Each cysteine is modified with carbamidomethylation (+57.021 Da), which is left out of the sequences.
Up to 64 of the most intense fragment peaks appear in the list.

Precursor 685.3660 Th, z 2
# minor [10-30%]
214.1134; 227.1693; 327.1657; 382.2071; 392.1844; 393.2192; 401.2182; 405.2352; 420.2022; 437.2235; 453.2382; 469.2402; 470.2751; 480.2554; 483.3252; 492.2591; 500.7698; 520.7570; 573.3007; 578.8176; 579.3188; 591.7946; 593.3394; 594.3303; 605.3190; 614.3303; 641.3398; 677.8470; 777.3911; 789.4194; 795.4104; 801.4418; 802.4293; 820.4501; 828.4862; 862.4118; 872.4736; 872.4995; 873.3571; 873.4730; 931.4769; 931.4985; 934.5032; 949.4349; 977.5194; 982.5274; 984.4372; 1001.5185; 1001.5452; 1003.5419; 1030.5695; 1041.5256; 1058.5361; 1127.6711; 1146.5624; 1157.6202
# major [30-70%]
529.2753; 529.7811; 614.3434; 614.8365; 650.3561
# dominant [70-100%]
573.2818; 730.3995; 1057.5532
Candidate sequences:
- AAAVGQAAHLSFAR, 99%
Mods: none | Molecular formula: C60H96N20O17 | Mass error: -6.4 ppm | Bonds covered: 10 of 13 | Observed mass: 1368.717 Da | Specificity: one end was not made by the enzyme | Order taken from the database: F12-R14
Annotated peaks: 1057.5532 -> y10; 730.3995 -> y6; 529.7811 -> y10^2+ isotope; 529.2753 -> y10^2+; 873.4730 -> b10-NH3; 593.3394 -> y5; 872.4736 -> y8; 480.2554 -> y4; 641.3398 -> y13-NH3^2+; 500.7698 -> y9^2+; 520.7570 -> y10-NH3^2+; 777.3911 -> b9; 393.2192 -> y3; 605.3190 -> y12-H2O^2+; 579.3188 -> y11^2+ isotope; 578.8176 -> y11^2+; 492.2591 -> y9-NH3^2+; 801.4418 -> y7; 401.2182 -> y7^2+; 614.3303 -> y12^2+; 977.5194 -> b11; 982.5274 -> y9-H2O

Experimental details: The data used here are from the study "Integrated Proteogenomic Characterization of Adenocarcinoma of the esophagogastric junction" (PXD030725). The sample analysed here came from Homo sapiens. Sample conditions: material: esophagogastric junction tissue. The digesting enzyme was trypsin. The measurements were made on autoflex.